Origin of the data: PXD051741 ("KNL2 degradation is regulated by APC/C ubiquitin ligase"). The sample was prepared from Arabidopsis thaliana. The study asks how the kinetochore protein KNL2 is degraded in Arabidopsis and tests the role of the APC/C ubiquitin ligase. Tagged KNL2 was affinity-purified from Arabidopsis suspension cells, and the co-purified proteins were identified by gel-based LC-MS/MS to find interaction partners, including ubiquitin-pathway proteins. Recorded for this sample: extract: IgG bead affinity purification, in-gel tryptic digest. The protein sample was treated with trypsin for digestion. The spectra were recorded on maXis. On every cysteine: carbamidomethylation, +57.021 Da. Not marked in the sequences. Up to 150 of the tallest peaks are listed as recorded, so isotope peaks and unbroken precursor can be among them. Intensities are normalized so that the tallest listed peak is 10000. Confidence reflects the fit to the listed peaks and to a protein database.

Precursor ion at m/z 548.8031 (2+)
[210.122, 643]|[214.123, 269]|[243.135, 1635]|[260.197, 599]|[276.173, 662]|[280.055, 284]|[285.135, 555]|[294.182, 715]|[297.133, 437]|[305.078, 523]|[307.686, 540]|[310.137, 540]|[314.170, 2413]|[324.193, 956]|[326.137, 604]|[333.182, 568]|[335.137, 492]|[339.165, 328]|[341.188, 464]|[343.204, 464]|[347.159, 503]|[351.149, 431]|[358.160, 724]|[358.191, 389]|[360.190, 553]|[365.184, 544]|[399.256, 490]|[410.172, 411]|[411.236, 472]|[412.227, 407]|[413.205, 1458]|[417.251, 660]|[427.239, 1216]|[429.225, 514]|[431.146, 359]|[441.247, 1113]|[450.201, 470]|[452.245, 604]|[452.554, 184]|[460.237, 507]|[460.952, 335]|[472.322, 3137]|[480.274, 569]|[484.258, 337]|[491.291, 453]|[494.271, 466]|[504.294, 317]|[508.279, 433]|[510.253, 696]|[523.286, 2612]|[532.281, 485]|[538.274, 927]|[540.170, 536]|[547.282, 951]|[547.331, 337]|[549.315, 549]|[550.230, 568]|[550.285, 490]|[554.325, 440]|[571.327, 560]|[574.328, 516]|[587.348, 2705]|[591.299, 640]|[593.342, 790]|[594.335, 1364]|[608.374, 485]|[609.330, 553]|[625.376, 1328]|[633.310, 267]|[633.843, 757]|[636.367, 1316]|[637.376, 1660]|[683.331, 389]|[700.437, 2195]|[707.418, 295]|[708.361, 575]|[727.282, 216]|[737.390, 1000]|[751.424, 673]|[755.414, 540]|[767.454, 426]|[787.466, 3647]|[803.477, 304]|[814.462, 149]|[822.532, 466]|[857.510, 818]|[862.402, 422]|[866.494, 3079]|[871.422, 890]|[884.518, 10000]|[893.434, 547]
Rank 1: DPPSLDLLAR
Match confidence: near certain, 99%
Molecular formula: C48H81N13O16
Theoretical neutral mass: 1095.5924 Da
Error: -0.7 ppm
Cleavages seen: 6 of 9
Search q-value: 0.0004
Specificity: one end was not made by the enzyme
Identified fragments:
884.518: y8
787.466: y7
472.322: y4
866.494: y8-H2O
587.348: y5
700.437: y6
413.205: int. PSLD
294.182: y5^2
510.253: b5
310.137: b3
491.291: y9^2